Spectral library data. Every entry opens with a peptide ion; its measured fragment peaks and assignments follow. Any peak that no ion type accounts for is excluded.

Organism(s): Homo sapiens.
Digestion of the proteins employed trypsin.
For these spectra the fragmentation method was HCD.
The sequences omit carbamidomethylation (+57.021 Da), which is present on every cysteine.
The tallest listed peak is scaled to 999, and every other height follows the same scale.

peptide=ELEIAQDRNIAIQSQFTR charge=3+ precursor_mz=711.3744
101.07(214) = imm(Q)
102.06(363) = a1
120.08(397) = imm(F)
158.09(92) = y1-NH3
175.12(368) = y1
200.10(104) = AQ internal
215.14(999) = a2
216.10(139) = QS internal
225.12(333) = b2-H2O
243.13(298) = b2
276.16(77) = y2
354.17(234) = b3-H2O
372.18(137) = b3
423.24(84) = y3
467.25(86) = b4-H2O
638.33(315) = y5
667.37(215) = y11++
749.36(116) = y6-NH3
766.38(450) = y6
780.41(75) = y13-NH3++
788.91(172) = y13++
824.43(546) = y14++
879.47(336) = y7
880.97(331) = y15++
881.47(396) = y15++ iso1
945.49(334) = y16++
950.51(285) = y8
1051.52(158) = b9-H2O
1235.64(75) = b11-H2O
Confidence: 99%